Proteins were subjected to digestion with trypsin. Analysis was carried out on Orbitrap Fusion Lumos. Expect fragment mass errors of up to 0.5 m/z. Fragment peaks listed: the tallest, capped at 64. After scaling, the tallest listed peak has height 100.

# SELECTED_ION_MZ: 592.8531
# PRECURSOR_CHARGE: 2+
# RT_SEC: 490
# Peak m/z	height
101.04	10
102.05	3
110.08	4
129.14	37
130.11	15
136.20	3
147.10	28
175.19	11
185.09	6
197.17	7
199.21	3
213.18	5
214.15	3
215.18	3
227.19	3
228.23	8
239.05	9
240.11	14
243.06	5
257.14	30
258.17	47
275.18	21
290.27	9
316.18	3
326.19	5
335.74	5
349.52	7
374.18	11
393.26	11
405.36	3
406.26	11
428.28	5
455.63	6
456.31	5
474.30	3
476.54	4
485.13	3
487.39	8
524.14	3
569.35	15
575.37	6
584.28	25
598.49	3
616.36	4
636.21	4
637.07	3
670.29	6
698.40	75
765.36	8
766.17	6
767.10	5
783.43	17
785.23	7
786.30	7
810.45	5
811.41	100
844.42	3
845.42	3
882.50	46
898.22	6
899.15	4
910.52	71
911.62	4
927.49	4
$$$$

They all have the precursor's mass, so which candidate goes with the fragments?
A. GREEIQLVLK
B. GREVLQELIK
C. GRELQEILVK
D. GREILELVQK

Answer: D

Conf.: near certain, 99%
Interpreted peaks:
129.14 y1-H2O
147.10 y1
197.17 b2-NH3
214.15 b2
257.14 y2-H2O
258.17 y2-NH3
275.18 y2
326.19 b3-NH3
374.18 y3
406.26 b7^2
428.28 a4
456.31 b4
487.39 y4
569.35 b5
616.36 y5
698.40 b6
783.43 a7
811.41 b7
882.50 a8
910.52 b8
911.62 b8 isotope